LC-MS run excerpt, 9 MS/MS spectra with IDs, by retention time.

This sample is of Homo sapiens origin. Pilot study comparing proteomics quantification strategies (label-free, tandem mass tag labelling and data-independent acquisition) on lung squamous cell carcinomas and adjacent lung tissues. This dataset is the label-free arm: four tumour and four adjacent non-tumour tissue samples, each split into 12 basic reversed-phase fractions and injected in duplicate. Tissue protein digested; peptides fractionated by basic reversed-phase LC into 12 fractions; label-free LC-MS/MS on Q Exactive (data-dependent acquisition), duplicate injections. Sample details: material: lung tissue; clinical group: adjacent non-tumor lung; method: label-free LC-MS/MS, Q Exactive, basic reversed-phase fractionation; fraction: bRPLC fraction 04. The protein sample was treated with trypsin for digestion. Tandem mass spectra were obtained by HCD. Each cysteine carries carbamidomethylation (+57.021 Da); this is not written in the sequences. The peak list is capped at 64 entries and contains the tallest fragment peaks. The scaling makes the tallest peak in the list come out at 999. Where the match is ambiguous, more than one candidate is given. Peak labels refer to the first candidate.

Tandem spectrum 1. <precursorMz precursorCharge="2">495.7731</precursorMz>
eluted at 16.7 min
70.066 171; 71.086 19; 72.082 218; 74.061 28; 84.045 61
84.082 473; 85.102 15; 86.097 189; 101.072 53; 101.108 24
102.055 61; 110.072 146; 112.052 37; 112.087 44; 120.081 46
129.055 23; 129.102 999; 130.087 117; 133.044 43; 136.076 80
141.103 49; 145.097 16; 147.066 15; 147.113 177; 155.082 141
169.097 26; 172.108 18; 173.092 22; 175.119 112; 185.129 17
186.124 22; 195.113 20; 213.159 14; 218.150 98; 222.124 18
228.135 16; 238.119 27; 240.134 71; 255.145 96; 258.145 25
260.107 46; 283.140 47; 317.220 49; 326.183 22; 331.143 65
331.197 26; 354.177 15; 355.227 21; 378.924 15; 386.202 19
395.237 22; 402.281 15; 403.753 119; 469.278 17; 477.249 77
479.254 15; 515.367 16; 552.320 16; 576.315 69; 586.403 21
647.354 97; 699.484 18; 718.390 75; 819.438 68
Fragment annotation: {"72.082": "imm(V)", "74.061": "imm(T)", "84.082": "imm(K-NH3)", "101.108": "imm(K)", "129.102": "y1-H2O+", "130.087": "y1-NH3+", "133.044": "imm(C(cam))", "147.113": "y1+", "172.108": "b1+", "218.150": "y2+", "255.145": "b2-H2O+", "317.220": "y3+", "326.183": "b3-H2O+", "331.143": "int AVC", "477.249": "y4+", "576.315": "y5+", "647.354": "y6+", "718.390": "y7+", "819.438": "y8+"}
Possible identities:
* (+43.01)-KTAAVCVAK (0.99)
Cleavages seen: 8 of 8

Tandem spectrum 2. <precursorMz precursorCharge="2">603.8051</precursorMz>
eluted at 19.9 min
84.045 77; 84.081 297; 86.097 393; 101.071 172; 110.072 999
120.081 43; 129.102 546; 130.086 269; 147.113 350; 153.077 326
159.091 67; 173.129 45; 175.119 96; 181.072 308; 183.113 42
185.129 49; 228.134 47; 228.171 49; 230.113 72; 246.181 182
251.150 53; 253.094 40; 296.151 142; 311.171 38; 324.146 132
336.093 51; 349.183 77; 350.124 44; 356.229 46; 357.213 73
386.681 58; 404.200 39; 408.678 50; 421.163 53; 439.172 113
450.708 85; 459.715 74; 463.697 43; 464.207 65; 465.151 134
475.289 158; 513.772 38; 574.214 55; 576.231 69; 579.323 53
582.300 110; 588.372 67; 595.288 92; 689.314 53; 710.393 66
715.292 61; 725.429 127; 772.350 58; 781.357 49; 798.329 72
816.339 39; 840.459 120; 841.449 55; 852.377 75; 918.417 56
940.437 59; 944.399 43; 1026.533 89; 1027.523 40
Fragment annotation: {"84.045": "imm(Q-NH3)", "84.081": "imm(K-NH3)", "86.097": "imm(L/I)", "101.071": "imm(Q)", "110.072": "imm(H)", "129.102": "y1-H2O+", "130.086": "y1-NH3+", "147.113": "y1+", "153.077": "a1+", "159.091": "imm(W)", "181.072": "b1+", "228.134": "int QV", "228.171": "y2-H2O+", "230.113": "int TQ", "246.181": "y2+", "251.150": "int HL", "253.094": "int DH", "356.229": "y3-H2O+", "357.213": "y3-NH3+", "439.172": "int WDH", "475.289": "y4+", "513.772": "y8++", "588.372": "y5+", "595.288": "precursor-NH3++", "725.429": "y6+", "840.459": "y7+", "944.399": "b7-NH3+", "1026.533": "y8+"}
Possible identities:
* (+43.01)-HWDHLTQVK (0.99)
Cleavages seen: 7 of 8

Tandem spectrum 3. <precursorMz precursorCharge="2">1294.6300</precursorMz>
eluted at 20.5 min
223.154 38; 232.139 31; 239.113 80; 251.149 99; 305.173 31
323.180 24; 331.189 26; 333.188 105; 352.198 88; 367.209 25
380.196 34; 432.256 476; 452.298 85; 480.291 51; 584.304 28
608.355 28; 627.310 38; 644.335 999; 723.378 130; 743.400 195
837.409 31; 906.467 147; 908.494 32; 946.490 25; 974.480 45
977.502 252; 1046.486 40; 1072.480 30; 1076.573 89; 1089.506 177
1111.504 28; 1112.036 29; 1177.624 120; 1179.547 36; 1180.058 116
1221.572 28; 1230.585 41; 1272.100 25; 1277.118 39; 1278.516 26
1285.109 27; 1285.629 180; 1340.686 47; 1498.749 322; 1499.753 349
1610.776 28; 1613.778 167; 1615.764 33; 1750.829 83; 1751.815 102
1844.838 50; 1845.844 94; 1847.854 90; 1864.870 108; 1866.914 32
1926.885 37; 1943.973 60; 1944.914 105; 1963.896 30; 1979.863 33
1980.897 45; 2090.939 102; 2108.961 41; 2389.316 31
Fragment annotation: {"223.154": "int HI-CO", "232.139": "y2+", "239.113": "int TH", "251.149": "int HI", "333.188": "y3+", "352.198": "int THI", "367.209": "b3+", "432.256": "y4+", "452.298": "a4+", "480.291": "b4+", "608.355": "b5+", "627.310": "y6-NH3+", "644.335": "y6+", "723.378": "b6+", "743.400": "y7+", "837.409": "b7+", "906.467": "y8+", "946.490": "a8+", "974.480": "b8+", "977.502": "y9+", "1072.480": "b9-NH3+", "1076.573": "y10+", "1089.506": "b9+", "1177.624": "y11+", "1179.547": "y21++", "1180.058": "y21++ 13C", "1221.572": "y22-NH3++", "1285.109": "precursor-H2O++", "1285.629": "precursor-NH3++", "1340.686": "y12+", "1498.749": "y14+", "1499.753": "y14+ 13C", "1613.778": "y15+", "1750.829": "y16+", "1844.838": "b16+", "1845.844": "b16+ 13C", "1847.854": "y17-NH3+", "1864.870": "y17+", "1926.885": "b17-NH3+", "2090.939": "y19-NH3+"}
Possible identities:
* KTHIQDNHDGTYTVAYVPDVTGR as its M+1 isotope (0.90)
Cleavages seen: 18 of 22

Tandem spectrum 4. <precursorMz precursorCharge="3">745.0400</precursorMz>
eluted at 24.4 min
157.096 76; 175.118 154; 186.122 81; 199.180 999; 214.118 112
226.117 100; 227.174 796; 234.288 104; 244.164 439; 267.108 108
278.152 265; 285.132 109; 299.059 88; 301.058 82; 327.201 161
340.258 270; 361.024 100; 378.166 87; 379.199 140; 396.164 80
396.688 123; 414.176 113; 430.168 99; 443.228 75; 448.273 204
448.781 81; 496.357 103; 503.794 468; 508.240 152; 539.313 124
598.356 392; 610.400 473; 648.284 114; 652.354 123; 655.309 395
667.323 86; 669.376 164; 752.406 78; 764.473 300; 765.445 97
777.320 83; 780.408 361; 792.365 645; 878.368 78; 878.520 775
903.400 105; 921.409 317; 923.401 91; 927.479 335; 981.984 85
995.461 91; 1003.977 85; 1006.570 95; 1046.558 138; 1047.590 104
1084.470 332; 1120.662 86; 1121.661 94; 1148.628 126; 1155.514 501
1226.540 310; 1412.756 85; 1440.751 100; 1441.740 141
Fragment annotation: {"199.180": "a2+", "227.174": "b2+", "267.108": "int EH", "278.152": "y2+", "285.132": "int HF", "340.258": "b3+", "378.166": "int FET", "379.199": "y3+", "396.164": "int EHF-H2O", "396.688": "y6++", "414.176": "int EHF", "430.168": "int YEH", "496.357": "b4+", "503.794": "b9++", "508.240": "y4+", "539.313": "b10++", "610.400": "b5+", "655.309": "y5+", "764.473": "b7+", "780.408": "b14-H2O++", "792.365": "y6+", "878.520": "b8+", "903.400": "y7-H2O+", "921.409": "y7+", "1006.570": "b9+", "1084.470": "y8+", "1155.514": "y9+", "1226.540": "y10+", "1412.756": "a13+", "1440.751": "b13+"}
Possible identities:
* ILLRNPGNQAAYEHFETMK as its M+1 isotope (0.85)
* something unlisted (0.15)
Cleavages seen: 15 of 18

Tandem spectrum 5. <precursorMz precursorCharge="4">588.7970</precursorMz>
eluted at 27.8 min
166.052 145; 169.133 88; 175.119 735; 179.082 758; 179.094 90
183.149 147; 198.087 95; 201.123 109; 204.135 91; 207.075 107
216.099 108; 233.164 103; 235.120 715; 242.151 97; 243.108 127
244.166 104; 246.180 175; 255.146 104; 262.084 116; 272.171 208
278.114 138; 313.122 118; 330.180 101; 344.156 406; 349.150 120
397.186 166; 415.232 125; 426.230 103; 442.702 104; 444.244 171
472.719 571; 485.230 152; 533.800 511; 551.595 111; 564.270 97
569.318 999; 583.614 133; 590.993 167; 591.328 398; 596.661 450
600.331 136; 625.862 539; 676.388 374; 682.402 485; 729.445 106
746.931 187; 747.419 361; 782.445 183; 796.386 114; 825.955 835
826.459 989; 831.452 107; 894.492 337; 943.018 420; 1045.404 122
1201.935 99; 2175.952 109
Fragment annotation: {"175.119": "y1+", "179.082": "a1+", "207.075": "b1+", "235.120": "int PH", "255.146": "y2-NH3+", "262.084": "int TC", "272.171": "y2+", "330.180": "y6-NH3++", "533.800": "y9++", "569.318": "y10++", "596.661": "y16+++", "625.862": "y11++", "676.388": "y6+", "682.402": "y12++", "746.931": "y13++", "782.445": "y14++", "825.955": "y15++", "826.459": "y15++ 13C", "894.492": "y16++", "943.018": "y17++"}
Possible identities:
* (+43.01)-YTCPHSAEILAAYRPAVHPR (0.99)
Cleavages seen: 13 of 19

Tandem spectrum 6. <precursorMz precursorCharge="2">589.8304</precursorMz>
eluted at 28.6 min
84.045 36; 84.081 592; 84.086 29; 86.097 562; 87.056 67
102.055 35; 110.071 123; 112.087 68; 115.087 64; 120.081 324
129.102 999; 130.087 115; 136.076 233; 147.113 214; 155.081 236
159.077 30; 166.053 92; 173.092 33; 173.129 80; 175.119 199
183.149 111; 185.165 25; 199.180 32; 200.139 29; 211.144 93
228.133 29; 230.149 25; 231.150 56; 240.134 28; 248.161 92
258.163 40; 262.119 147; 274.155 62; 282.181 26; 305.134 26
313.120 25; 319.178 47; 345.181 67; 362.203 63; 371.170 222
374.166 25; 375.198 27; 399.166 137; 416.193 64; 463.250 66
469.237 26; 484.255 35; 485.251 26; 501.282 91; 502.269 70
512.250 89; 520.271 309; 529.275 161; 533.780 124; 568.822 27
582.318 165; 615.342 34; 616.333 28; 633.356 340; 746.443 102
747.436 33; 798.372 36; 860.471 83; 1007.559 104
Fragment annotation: {"84.081": "imm(K-NH3)", "86.097": "imm(L/I)", "87.056": "imm(N)", "120.081": "imm(F)", "129.102": "y1-H2O+", "130.087": "y1-NH3+", "147.113": "y1+", "230.149": "y2-H2O+", "248.161": "y2+", "319.178": "b2+", "362.203": "y3+", "374.166": "int GTNT", "416.193": "b3-NH3+", "463.250": "y4+", "520.271": "y5+", "529.275": "b4-NH3+", "615.342": "y6-H2O+", "616.333": "y6-NH3+", "633.356": "y6+", "746.443": "y7+", "1007.559": "y9+"}
Possible identities:
* (+43.01)-KFNILGTNTK (0.99)
Cleavages seen: 9 of 9

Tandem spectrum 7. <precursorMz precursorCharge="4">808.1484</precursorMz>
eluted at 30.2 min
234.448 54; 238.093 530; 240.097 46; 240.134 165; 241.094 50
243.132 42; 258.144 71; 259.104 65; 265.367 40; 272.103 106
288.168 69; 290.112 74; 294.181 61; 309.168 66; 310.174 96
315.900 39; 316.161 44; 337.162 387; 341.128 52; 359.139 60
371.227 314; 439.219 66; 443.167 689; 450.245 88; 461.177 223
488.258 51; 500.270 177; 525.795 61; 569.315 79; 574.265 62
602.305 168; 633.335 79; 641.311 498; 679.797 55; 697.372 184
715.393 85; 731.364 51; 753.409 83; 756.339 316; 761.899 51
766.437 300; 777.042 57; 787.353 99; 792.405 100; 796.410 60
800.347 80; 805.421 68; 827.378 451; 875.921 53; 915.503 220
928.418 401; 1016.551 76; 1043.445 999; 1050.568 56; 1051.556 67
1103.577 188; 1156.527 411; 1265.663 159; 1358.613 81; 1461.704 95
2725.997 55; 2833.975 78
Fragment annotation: {"238.093": "b2+", "294.181": "y2+", "309.168": "a3+", "337.162": "b3+", "341.128": "int CPT-H2O", "359.139": "int CPT", "450.245": "b4+", "488.258": "y4+", "500.270": "y9-NH3++", "525.795": "b9++", "569.315": "b10++", "602.305": "y5+", "633.335": "b11++", "697.372": "b12++", "715.393": "y6+", "731.364": "y13++", "753.409": "b6+", "796.410": "b14-NH3++", "875.921": "b15-H2O++", "915.503": "y8+", "1016.551": "y9+", "1050.568": "b9+", "1103.577": "y10+", "1265.663": "b11+", "1461.704": "y13+"}
Possible identities:
* (+43.01)-GHVLFRPTVSQQQSCPTCSTSLLNGHFK (0.99)
Cleavages seen: 16 of 27

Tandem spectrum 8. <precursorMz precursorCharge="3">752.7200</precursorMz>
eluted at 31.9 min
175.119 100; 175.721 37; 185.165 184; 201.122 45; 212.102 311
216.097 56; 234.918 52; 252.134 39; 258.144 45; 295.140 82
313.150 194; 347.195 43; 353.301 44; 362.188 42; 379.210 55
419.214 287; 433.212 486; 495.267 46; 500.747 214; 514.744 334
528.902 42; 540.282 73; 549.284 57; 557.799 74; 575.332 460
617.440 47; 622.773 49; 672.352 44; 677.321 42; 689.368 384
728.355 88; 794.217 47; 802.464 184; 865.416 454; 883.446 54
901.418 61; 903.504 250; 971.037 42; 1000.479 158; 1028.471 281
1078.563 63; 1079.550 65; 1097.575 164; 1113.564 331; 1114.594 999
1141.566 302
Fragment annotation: {"175.119": "y1+", "185.165": "a2+", "212.102": "int PN", "216.097": "int NT", "295.140": "int PNT-H2O", "313.150": "int PNT", "362.188": "y3-NH3+", "379.210": "y3+", "433.212": "b7++", "514.744": "b8++", "549.284": "y10-NH3++", "557.799": "y10++", "575.332": "y5+", "672.352": "y6-NH3+", "689.368": "y6+", "728.355": "b6+", "802.464": "y7+", "865.416": "b7+", "903.504": "y8+", "1000.479": "a8+", "1028.471": "b8+", "1078.563": "y18++", "1097.575": "y10-NH3+", "1113.564": "a9+", "1114.594": "y10+", "1141.566": "b9+"}
Possible identities:
* VIEDRDHYIPNTLNPVFGR as its M+1 isotope (0.85)
* something unlisted (0.15)
Cleavages seen: 11 of 18

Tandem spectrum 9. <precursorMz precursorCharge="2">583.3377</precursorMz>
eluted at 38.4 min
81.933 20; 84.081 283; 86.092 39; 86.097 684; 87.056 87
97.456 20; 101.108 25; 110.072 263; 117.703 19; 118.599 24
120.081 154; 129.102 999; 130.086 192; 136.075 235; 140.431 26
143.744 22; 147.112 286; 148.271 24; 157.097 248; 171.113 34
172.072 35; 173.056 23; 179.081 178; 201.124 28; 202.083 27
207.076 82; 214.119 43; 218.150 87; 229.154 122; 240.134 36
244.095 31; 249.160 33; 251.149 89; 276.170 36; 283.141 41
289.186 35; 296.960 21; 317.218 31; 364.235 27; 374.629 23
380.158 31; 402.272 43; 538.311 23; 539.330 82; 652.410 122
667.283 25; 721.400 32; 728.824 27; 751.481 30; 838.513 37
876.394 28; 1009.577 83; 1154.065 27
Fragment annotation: {"84.081": "imm(K-NH3)", "86.097": "imm(L/I)", "87.056": "imm(N)", "101.108": "imm(K)", "110.072": "imm(H)", "129.102": "a1+", "130.086": "y1-NH3+", "147.112": "y1+", "157.097": "b1+", "172.072": "int GN", "201.124": "y2-NH3+", "202.083": "int NS", "214.119": "b2+", "218.150": "y2+", "251.149": "int LH", "289.186": "y3+", "364.235": "int LHL", "402.272": "y4+", "539.330": "y5+", "652.410": "y6+", "751.481": "y7+", "838.513": "y8+", "1009.577": "y10+"}
Possible identities:
* (+43.01)-LGNSVLHLAAK (0.99)
Cleavages seen: 10 of 10